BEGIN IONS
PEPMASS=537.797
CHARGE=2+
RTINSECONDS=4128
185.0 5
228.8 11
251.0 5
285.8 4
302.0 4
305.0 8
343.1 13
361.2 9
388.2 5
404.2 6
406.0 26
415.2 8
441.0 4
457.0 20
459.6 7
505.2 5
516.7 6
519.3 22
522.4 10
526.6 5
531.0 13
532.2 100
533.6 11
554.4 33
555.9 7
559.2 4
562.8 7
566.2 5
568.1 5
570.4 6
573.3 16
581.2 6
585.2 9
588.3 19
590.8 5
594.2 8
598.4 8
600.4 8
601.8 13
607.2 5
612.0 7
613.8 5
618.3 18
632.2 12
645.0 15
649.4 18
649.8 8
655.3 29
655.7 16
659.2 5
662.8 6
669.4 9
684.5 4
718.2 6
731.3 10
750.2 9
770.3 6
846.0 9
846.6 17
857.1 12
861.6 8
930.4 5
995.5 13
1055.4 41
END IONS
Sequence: LDDIVITGTK
Chance of being right: 0.99
Modified residues: none
Formula: C47H83N11O17
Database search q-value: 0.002
Protein: TonB-dependent receptor (TOL2_C09460, K0NGZ0)
Protein positions: 33-42
Species: Desulfobacula toluolica
Neutral mass: 1073.579 Da
Fragment ions:
228.8 b2+
305.0 y3+
388.2 y4-H2O+
406.0 y4+
457.0 b4+
519.3 y5+
618.3 y6+
669.4 b6+
731.3 y7+
770.3 b7+

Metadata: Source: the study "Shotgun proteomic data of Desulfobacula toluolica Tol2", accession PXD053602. Sampled organism(s): Desulfobacula toluolica Tol2. Recorded for this sample: strain: Tol2; material: cells. The proteins underwent trypsin digestion. MS/MS acquired on Bruker Daltonics amaZon series. Fragment m/z values are accurate only to about 0.5.